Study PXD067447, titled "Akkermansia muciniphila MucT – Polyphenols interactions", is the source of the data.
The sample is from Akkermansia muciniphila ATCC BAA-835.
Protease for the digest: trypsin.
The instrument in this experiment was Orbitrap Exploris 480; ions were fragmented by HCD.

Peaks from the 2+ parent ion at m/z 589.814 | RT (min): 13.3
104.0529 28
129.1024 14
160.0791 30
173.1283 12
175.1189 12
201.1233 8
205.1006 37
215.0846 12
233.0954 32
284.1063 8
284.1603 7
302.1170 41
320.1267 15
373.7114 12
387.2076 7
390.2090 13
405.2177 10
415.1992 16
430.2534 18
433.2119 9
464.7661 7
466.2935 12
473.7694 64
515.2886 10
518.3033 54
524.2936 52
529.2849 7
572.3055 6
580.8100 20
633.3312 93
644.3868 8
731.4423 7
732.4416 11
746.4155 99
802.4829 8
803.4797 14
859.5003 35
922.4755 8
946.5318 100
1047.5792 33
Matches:
  MTSLIDKNTR: 99%
Modified residues: none
Monoisotopic mass: 1177.6125 Da
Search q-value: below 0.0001
Protein: Succinate--CoA ligase [ADP-forming] subunit alpha (sucD, B2UMH4)
Protein positions: 1-10
Protein's organism: Akkermansia muciniphila
Observed mass: 1177.613 Da
Stretches of unproven order: N8-T9
What each peak is: 104.05 M immonium | 173.13 internal SL-CO | 175.12 y1 | 201.12 internal SL | 205.10 a2 | 215.08 b2-H2O | 233.10 b2 | 302.12 b3-H2O | 320.13 b3 | 373.71 y6++ | 390.21 y3 | 405.22 a4 | 415.20 b4-H2O | 430.25 y7++ | 433.21 b4 | 464.77 y8-H2O++ | 473.77 y8++ | 515.29 y9-H2O++ | 518.30 y4 | 524.29 y9++ | 580.81 p-H2O++ | 633.33 y5 | 746.42 y6 | 859.50 y7 | 946.53 y8 | 1047.58 y9